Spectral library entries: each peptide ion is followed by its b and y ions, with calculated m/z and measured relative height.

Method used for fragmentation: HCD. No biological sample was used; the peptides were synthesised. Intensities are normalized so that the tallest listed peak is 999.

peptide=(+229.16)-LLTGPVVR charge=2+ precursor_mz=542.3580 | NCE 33
175.119 999 = y1
274.187 40 = y2
343.254 529 = b1
456.338 300 = b2
470.309 70 = y4
527.330 190 = y5
557.386 240 = b3
614.407 679 = b4
628.378 370 = y6
711.460 50 = b5
741.462 649 = y7
810.529 839 = b6
909.597 390 = b7

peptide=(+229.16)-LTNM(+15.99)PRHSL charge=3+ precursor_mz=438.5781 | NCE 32
110.071 290 = Imm-H
132.102 380 = y1
219.134 599 = y2
305.177 80 = y5^2
343.254 240 = b1
356.193 120 = y3
444.302 410 = b2
479.771 789 = b6^2
486.240 40 = y8^2
512.294 60 = y4
548.300 739 = b7^2
558.345 999 = b3
591.816 310 = b8^2
609.347 709 = y5
705.380 90 = b4
958.534 30 = b6

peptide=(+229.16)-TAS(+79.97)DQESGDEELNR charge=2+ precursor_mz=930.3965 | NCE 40
175.119 619 = y1
289.162 140 = y2
331.218 529 = b1
402.255 679 = b2
531.289 350 = y4
660.331 999 = y5
684.280 20 = b4
775.358 50 = y6
812.339 20 = b5
832.380 120 = y7
919.412 270 = y8
941.381 30 = b6
1048.454 80 = y9
1176.513 320 = y10
1291.540 70 = y11
1571.631 30 = b12

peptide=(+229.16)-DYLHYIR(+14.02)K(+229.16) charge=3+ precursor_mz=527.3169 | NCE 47
345.197 859 = b1
376.276 689 = y1
379.705 320 = b4^2
411.774 20 = y4^2
461.237 40 = b5^2
508.260 969 = b2
536.845 10 = y6^2
618.377 40 = y7^2
621.345 999 = b3
758.403 150 = b4
822.540 10 = y4
921.467 20 = b5
959.599 20 = y5

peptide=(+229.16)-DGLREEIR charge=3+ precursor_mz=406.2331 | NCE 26
175.119 240 = y1
288.203 539 = y2
336.206 120 = b4^2
345.197 310 = b1
351.698 20 = y5^2
400.727 100 = b5^2
402.219 190 = b2
417.246 80 = y3
436.751 739 = y7^2
465.248 999 = b6^2
515.303 110 = b3
521.790 200 = b7^2
546.288 150 = y4

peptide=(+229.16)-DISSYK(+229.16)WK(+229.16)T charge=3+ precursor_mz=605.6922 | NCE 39
120.066 20 = y1
345.197 999 = b1
458.281 290 = b2
477.323 270 = y2
510.834 80 = y4^2
545.313 200 = b3
576.837 240 = b6^2
592.366 70 = y5^2
632.345 180 = b4
635.882 70 = y6^2
663.403 320 = y3
669.877 120 = b7^2
679.398 190 = y7^2
735.940 230 = y8^2
795.409 140 = b5
1020.661 30 = y4

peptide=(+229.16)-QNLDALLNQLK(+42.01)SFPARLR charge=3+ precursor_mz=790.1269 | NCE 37
120.081 120 = Imm-F
175.119 559 = y1
358.229 240 = b1
380.235 150 = y6^2
423.751 140 = y7^2
472.272 150 = b2
585.356 170 = b3
612.394 150 = y5
700.383 689 = b4
771.420 669 = b5
834.999 999 = y14^2
846.494 200 = y7
884.504 709 = b6
892.513 170 = y15^2
997.588 420 = b7
1006.076 260 = y17^2
1041.089 210 = b16^2
1097.631 190 = b17^2

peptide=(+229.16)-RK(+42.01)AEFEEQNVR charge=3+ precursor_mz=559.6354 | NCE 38
175.119 709 = y1
193.639 80 = b1^2
274.187 140 = y2
278.692 100 = b2^2
314.211 70 = b3^2
378.732 519 = b4^2
386.271 170 = b1
388.230 170 = y3
452.266 210 = b5^2
461.225 20 = y7^2
516.289 420 = y4
516.787 500 = b6^2
556.377 10 = b2
581.309 539 = b7^2
627.414 20 = b3
645.331 999 = y5
702.359 619 = b9^2
751.894 140 = b10^2
774.374 360 = y6
921.442 210 = y7
1050.485 60 = y8
1121.522 50 = y9
1161.610 40 = b7
1291.628 30 = y10
1403.712 10 = b9

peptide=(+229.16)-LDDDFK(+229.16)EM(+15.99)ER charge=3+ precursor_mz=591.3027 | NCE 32
175.119 601 = y1
304.162 91 = y2
343.254 114 = b1
451.197 91 = y3
458.281 352 = b2
469.252 23 = y5^2
542.787 863 = y6^2
573.308 601 = b3
580.240 11 = y4
596.834 522 = b6^2
600.300 386 = y7^2
657.813 193 = y8^2
661.356 715 = b7^2
688.335 999 = b4
715.327 79 = y9^2
734.873 114 = b8^2
799.395 238 = b9^2
835.404 34 = b5

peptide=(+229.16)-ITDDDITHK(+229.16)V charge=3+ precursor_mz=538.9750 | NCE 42
306.705 250 = y3^2
343.254 200 = b1
357.229 70 = y4^2
413.771 10 = y5^2
444.302 90 = b2
475.344 739 = y2
559.329 220 = b3
612.403 280 = y3
674.356 270 = b4
713.451 160 = y4
789.383 999 = b5
902.467 90 = b6
1003.515 40 = b7

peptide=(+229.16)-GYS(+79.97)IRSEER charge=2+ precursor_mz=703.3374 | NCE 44
175.119 999 = y1
287.192 480 = b1
304.162 699 = y2
433.204 60 = y3
450.255 370 = b2
520.236 190 = y4

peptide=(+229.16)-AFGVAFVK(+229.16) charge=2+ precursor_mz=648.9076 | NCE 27
301.207 999 = b1
376.276 979 = y1
448.276 619 = b2
475.344 350 = y2
505.297 450 = b3
604.366 739 = b4
622.413 669 = y3
675.403 629 = b5
693.450 929 = y4
792.518 160 = y5
822.471 330 = b6
849.540 450 = y6
921.540 310 = b7
996.608 460 = y7

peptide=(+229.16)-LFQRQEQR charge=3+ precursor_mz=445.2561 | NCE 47
175.119 799 = y1
303.178 529 = y2
343.254 999 = b1
358.694 20 = y5^2
387.745 130 = b4^2
432.220 160 = y3
451.774 30 = b5^2
490.323 340 = b2
496.257 20 = y7^2
516.295 20 = b6^2
560.279 200 = y4
618.381 140 = b3

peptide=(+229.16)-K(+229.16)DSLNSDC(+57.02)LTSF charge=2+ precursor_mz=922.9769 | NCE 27
166.086 70 = y1
253.118 100 = y2
354.166 60 = y3
467.250 20 = y4
552.327 60 = b6^2
587.428 100 = b1
609.840 799 = b7^2
627.281 30 = y5
689.855 919 = b8^2
702.455 200 = b2
746.398 999 = b9^2
789.487 20 = b3
796.921 969 = b10^2
840.437 420 = b11^2
902.571 50 = b4
1016.614 50 = b5
1103.646 20 = b6
1143.499 20 = y10
1218.673 80 = b7
1378.704 40 = b8
1491.788 30 = b9